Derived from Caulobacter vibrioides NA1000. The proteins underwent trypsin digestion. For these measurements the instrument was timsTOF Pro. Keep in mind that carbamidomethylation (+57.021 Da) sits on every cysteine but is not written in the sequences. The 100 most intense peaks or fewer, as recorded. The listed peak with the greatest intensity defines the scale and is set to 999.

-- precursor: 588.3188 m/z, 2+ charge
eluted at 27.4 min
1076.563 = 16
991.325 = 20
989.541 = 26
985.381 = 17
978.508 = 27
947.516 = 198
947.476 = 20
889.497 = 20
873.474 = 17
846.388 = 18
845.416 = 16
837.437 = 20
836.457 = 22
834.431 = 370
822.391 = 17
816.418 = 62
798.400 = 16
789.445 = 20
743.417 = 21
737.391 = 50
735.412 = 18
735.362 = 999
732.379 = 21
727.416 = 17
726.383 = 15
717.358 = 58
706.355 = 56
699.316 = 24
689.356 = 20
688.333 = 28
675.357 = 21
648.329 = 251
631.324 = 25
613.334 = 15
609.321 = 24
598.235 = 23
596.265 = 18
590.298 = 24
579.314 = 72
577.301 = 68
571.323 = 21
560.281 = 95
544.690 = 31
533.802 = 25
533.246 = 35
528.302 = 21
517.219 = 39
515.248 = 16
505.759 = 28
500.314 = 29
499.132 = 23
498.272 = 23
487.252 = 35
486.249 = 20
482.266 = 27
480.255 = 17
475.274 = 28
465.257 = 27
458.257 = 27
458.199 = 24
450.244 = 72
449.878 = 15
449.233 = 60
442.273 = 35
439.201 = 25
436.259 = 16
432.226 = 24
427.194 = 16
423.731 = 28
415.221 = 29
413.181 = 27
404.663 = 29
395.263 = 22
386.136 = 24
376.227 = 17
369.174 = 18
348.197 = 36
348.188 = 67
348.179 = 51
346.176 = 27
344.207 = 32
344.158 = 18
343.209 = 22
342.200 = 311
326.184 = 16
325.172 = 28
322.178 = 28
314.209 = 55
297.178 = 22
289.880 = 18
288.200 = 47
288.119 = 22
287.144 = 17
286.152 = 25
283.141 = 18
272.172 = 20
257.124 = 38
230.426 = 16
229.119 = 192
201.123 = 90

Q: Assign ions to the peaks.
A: 348.19 = y4, 449.23 = y5 +T, 577.30 = y6 +Q, 648.33 = y7 +A, 735.36 = y8 +S, 834.43 = y9 +V, 947.52 = y10 +L, 229.12 = b2 +DL, 342.20 = b3 +L, 528.30 = b5 +VS, 717.36 = y8-H2O, 816.42 = y9-H2O, 465.26 = y10-H2O²⁺, 201.12 = a2, 314.21 = a3, 579.31 = precursor-H2O²⁺

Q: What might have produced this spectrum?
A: DLLVSAQTGSGK - high

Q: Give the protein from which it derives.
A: DEAD-box RNA helicase-like protein (CCNA_01546, A0A0H3C896), residues 38 to 49.

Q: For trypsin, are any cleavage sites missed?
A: The peptide contains none.

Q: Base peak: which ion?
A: m/z 735.362 is identified as y8, representing the last 8 residues (SAQTGSGK), charge 1+.